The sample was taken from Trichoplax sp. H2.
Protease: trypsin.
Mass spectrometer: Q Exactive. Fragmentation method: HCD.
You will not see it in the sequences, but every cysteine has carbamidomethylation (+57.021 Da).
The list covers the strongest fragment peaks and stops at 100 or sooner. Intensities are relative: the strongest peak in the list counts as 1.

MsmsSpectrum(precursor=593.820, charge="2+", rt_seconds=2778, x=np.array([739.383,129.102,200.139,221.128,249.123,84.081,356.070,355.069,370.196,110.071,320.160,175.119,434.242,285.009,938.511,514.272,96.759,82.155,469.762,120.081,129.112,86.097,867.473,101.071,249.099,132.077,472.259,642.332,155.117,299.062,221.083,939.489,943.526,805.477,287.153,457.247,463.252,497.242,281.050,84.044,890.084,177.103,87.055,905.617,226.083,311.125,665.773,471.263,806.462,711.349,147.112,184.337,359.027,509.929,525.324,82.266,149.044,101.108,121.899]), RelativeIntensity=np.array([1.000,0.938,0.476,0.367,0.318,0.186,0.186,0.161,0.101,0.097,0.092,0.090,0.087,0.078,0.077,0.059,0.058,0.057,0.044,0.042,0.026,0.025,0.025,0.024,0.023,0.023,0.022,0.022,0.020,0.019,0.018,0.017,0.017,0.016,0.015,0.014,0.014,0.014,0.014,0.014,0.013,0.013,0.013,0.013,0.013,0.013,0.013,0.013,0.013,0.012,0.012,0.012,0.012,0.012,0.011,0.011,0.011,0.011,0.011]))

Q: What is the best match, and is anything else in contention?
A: TFAKPQGPNAR (confident)

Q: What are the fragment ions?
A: 175.119 = y1 +R | 457.247 = y4 +PNA | 514.272 = y5 +G | 642.332 = y6 +Q | 739.383 = y7 +P | 370.196 = y7++ | 867.473 = y8 +K | 434.242 = y8++ | 938.511 = y9 +A | 469.762 = y9++ | 249.123 = b2 +TF | 320.160 = b3 +A | 497.242 = y5-NH3 | 221.128 = a2 | 200.139 = internal-AK | 84.044 = immonium Q-NH3 | 84.081 = immonium K-NH3 | 87.055 = immonium N | 101.071 = immonium Q | 101.108 = immonium K | 120.081 = immonium F | 129.112 = immonium R

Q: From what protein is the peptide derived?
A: Twinfilin (TRIADDRAFT_50159, B3RUU2, Trichoplax adhaerens), residues 307 to 317.

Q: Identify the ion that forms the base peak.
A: That's y7 at m/z 739.383, in other words the last 7 residues (PQGPNAR), charge 1+.

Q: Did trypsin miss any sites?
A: No, none.

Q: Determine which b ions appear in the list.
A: b2 and b3.